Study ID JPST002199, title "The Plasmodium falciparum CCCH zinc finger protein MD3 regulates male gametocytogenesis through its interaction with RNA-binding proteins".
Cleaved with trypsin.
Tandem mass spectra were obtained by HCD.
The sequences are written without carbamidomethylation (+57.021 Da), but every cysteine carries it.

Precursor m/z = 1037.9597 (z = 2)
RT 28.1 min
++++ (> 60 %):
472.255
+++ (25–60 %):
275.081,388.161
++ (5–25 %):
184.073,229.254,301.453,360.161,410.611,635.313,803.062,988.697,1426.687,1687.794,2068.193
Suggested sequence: CNISSSLNNSEFSYPNNK 90%
Modified residues: only the fixed ones
Chemical formula: C86H131N25O33S
Calculated monoisotopic mass: 2073.9062 Da
Mass error: -0.6 ppm
Share of listed intensity explained: 57%
Bond coverage: 5 of 17
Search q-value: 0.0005
Observed mass: 2073.905 Da
Marked peaks: {"b2+": 275.081, "b3+": 388.161, "y4+": 472.255, "y5+": 635.313, "y12+": 1426.687}